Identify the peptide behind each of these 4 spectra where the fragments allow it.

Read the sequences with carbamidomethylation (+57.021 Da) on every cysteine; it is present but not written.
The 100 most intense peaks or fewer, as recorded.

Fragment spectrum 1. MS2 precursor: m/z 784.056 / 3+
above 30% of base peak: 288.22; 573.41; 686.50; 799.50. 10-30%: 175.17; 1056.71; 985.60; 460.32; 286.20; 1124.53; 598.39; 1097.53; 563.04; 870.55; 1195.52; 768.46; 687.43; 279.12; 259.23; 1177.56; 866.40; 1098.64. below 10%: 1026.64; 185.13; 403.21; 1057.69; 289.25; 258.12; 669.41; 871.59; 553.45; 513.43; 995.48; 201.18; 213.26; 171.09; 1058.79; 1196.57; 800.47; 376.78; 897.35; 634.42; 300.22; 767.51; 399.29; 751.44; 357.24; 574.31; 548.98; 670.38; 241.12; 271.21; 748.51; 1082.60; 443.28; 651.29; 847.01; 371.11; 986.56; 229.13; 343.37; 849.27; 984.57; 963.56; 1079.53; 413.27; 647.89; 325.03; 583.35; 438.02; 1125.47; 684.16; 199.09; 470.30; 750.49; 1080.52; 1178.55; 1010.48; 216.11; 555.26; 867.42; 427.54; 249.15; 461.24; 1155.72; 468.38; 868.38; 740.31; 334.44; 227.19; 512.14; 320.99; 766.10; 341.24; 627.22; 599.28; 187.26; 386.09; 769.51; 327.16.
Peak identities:
mz,ion
175.17,y1
288.22,y2
403.21,y3
460.32,y4
573.41,y5
686.50,y6
799.50,y7
870.55,y8
985.60,y9
1056.71,y10
1155.72,y11
213.26,b2
327.16,b3
866.40,b8
995.48,b9
1124.53,b10
1195.52,b11
598.39,b11 2+
271.21,y2-NH3
443.28,y4-NH3
963.56,y19-H3PO4 2+
768.46,b8-H3PO4
1097.53,b11-H3PO4
1177.56,b11-H2O
185.13,a2
461.24,y4 M+1
574.31,y5 M+1
687.43,y6 M+1
769.51,b8-H3PO4 M+1
800.47,y7 M+1
867.42,b8 M+1
871.59,y8 M+1
986.56,y9 M+1
1057.69,y10 M+1
1098.64,b11-H3PO4 M+1
1125.47,b10 M+1
1178.55,b11-H2O M+1
Plausible peptides:
- VLNT[+79.9663]GSDVEEAVADALLLGDIR, probability 55%
- VLNTGS[+79.9663]DVEEAVADALLLGDIR, probability 40%
Protein's organism: Rattus norvegicus

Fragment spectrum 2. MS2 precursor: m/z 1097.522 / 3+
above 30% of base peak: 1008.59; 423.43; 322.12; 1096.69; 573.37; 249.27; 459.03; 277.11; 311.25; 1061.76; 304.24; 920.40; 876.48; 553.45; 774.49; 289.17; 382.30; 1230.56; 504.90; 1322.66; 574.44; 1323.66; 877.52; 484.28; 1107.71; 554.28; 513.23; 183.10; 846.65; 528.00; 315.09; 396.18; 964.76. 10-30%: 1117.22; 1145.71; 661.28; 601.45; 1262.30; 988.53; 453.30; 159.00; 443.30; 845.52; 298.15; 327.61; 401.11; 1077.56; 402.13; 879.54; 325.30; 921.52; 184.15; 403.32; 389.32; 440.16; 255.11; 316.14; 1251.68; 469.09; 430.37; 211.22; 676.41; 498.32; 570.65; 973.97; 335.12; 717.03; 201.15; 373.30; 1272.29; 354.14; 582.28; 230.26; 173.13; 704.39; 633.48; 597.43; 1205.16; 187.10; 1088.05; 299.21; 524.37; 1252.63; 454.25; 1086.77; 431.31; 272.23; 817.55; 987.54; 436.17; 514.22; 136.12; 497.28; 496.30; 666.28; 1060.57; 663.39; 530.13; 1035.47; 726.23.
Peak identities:
mz,ion
289.17,y2
436.17,y3
573.37,y4
920.40,y7
1035.47,y8
1322.66,y11
322.12,b3
774.49,b9
845.52,b10
423.43,b10 2+
459.03,b11 2+
987.54,b12
1145.71,b14
304.24,b3-H2O
817.55,b18-H2O 2+ or a10
921.52,y7 M+1
1323.66,y11 M+1
Plausible peptides:
- ALHPAAAAAAAAASTEFENAESEADFSIHFNR at M+3, probability 90%
Elemental formula: C143H211N41O49
Intensity explained: 23%
Bonds covered: 12 of 31
Protein's organism: Rattus norvegicus

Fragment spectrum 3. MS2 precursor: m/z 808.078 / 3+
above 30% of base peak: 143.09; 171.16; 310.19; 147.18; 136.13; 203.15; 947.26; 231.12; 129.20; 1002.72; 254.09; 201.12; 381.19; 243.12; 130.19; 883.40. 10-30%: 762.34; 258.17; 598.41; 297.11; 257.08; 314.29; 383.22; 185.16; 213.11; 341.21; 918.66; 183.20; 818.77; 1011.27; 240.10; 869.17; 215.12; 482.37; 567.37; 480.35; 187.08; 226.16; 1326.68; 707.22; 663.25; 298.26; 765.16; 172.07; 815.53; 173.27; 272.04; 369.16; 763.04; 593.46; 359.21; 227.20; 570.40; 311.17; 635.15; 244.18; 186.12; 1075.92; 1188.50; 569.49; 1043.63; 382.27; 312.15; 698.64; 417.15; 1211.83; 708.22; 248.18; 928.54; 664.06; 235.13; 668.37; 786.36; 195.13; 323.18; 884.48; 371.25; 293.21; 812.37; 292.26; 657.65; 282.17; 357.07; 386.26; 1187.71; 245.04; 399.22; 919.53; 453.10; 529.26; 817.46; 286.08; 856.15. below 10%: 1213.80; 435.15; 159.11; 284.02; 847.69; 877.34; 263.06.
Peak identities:
mz,ion
147.18,y1
310.19,y2
381.19,y3
480.35,y4
567.37,y5
762.34,y13 2+
883.40,y15 2+
947.26,y17 2+
171.16,b2
272.04,b3
529.26,b5
786.36,b8
815.53,b15 2+
928.54,b17 2+
129.20,y1-H2O
293.21,y2-NH3
254.09,b3-H2O
383.22,b4-H2O
143.09,a2
136.13,immonium Y
382.27,y3 M+1
Plausible peptides:
- AVTEQGAELSNEERN[+0.9840]LLSVAYK, probability 50%
- AVTEQGAELSN[+0.9840]EERNLLSVAYK, probability 40%
Protein's organism: Rattus norvegicus

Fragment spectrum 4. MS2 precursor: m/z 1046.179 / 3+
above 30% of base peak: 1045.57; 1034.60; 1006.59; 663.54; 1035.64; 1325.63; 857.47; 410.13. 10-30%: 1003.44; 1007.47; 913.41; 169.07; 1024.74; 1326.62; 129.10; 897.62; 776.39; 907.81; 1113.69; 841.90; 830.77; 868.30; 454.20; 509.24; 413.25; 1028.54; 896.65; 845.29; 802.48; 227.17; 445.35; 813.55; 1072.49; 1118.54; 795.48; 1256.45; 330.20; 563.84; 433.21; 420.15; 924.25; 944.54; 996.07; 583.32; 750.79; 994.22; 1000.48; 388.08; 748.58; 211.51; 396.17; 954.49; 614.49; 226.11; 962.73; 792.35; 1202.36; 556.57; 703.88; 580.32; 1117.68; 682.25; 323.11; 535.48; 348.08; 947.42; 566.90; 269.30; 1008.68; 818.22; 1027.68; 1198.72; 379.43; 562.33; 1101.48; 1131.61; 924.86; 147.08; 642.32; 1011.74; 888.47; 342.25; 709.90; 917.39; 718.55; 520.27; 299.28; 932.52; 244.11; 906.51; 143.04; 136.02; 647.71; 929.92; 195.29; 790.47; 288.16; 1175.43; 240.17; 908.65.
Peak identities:
mz,ion
433.21,y3
776.39,y6
913.41,y7
1000.48,y8
1113.69,y9
1325.63,y11
841.90,y14 2+
1003.44,y17 2+
240.17,b5 2+
580.32,b6
410.13,b9 2+
906.51,b10
1034.60,b11
1131.61,b12
663.54,b14 2+
802.48,b9-NH3
888.47,b10-H2O
718.55,b15-H2O 2+
1006.59,a11
562.33,y4 or b6-H2O
954.49,y16 2+ or b19 2+
1035.64,b11 M+1
1326.62,y11 M+1
Plausible peptides:
- GRPAPTPAASQPPPQPEMPDLSHLTEEER at M+1, probability 98%
Elemental formula: C134H211N39O46S
Intensity explained: 31%
Bonds covered: 14 of 28
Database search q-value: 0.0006
Protein's organism: Rattus norvegicus

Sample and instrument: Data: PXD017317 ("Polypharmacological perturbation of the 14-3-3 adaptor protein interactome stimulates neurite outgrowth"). The sample was taken from Rattus norvegicus. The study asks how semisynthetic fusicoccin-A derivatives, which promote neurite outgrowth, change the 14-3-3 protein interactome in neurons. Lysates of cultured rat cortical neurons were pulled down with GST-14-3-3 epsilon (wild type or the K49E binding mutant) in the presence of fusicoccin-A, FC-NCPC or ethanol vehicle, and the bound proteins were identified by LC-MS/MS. Digestion enzyme: trypsin. Instrument: Orbitrap Fusion. Fragments were measured at unit resolution, so match them within 0.5 m/z.